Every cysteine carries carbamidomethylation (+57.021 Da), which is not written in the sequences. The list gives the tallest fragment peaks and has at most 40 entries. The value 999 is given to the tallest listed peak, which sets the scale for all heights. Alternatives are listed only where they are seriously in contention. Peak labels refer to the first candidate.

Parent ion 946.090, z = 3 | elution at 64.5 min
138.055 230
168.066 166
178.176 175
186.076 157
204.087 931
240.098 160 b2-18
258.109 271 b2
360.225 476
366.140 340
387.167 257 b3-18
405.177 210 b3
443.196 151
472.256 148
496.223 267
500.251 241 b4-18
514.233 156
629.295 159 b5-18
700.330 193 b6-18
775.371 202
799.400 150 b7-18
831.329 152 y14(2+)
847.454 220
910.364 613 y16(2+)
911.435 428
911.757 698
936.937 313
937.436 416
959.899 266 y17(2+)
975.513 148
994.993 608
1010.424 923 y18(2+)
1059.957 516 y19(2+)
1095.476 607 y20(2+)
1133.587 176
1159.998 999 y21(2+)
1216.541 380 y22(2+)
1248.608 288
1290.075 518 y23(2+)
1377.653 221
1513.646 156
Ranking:
1) EQFIEAVTVSAGDEEEDEDGPREER 90%
Modifications: none; Calculated monoisotopic mass: 2835.2319 Da; Bond coverage: 9 of 24; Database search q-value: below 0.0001; Stretches of unproven order: E1-Q2, S10-A11, G12-R25

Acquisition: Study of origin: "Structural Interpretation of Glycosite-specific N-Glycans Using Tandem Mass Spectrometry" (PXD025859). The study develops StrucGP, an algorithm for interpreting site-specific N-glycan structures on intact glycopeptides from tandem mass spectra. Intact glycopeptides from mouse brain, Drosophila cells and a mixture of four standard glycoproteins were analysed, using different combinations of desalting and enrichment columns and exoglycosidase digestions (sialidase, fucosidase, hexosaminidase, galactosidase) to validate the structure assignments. Sample details: organism: Mus musculus; material: brain; treatment: untreated; extract: MAX glycopeptide enrichment. Peptides were generated by digestion with trypsin. The mass spectrometer used was Orbitrap Fusion Lumos, with HCD as the fragmentation method.